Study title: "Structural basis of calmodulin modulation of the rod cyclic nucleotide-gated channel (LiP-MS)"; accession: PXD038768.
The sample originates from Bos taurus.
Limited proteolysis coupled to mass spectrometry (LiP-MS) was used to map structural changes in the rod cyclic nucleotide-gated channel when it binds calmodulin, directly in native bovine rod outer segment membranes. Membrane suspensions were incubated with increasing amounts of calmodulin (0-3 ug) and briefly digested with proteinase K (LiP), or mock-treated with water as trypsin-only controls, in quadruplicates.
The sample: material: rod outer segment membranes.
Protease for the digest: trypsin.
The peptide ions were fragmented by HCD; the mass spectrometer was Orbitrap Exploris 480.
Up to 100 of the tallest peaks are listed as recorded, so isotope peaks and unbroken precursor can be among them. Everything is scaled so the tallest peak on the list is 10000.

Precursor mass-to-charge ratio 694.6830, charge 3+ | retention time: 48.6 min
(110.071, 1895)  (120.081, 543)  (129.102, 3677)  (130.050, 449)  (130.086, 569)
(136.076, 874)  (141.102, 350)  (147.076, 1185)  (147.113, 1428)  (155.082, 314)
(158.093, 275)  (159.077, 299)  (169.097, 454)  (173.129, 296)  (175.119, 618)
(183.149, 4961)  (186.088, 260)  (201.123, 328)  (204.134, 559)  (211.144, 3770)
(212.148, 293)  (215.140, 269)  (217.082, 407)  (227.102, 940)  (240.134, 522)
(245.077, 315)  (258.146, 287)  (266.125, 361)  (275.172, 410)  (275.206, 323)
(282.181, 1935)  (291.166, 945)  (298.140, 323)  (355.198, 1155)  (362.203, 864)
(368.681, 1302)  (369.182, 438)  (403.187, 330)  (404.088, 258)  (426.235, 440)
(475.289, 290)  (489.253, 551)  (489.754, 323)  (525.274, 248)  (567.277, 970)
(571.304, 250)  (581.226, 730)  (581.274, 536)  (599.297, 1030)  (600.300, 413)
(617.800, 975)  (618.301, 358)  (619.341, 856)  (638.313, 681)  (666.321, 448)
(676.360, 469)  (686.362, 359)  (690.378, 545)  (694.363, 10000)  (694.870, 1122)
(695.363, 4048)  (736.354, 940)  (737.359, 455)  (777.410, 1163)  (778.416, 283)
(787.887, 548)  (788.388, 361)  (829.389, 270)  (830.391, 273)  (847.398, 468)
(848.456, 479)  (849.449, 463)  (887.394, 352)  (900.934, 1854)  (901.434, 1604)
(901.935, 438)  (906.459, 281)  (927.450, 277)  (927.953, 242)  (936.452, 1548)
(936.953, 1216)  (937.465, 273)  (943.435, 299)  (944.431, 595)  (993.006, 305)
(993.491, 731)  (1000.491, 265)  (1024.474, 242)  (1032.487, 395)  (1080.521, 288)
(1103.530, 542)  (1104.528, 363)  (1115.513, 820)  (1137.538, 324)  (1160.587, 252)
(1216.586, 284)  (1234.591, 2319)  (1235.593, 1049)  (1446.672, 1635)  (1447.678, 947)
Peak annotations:
  129.102 y1-H2O+
  130.086 y1-NH3+
  141.102 int AP-CO
  147.113 y1+
  155.082 int PG
  159.077 int SA
  169.097 int AP
  173.129 int SI-CO
  183.149 a2+
  201.123 int SI
  204.134 y2+
  211.144 b2+
  212.148 b2+ 13C
  217.082 int SE
  227.102 int PE
  240.134 int EK-H2O
  258.146 int EK
  282.181 b3+
  291.166 y3+
  298.140 int APE
  355.198 int PEK
  362.203 y4+
  426.235 int APEK
  475.289 y5+
  567.277 int PEKPD
  617.800 y14++
  618.301 y14++ 13C
  619.341 y7+
  690.378 y8+
  777.410 y9+
  778.416 y9+ 13C
  787.887 y17++
  788.388 y17++ 13C
  848.456 b8+
  900.934 y19++
  901.434 y19++ 13C
  901.935 y19++ 13C2
  906.459 y10+
  927.450 y20-H2O++
  927.953 y20-H2O++ 13C
  936.452 y20++
  936.953 y20++ 13C
  993.491 y11+
  1080.521 y12+
  1137.538 y13+
  1216.586 y14-H2O+
  1234.591 y14+
  1235.593 y14+ 13C
  1446.672 y16+
  1447.678 y16+ 13C
What it could be:
1. PLAPEKPDPGSSESAGSIASGK (confidence 99%)
Modifications: none; Precursor error: -0.2 ppm; Intensity explained: 55%; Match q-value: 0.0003; From protein: G protein regulated inducer of neurite outgrowth 1 (GPRIN1, F1N748)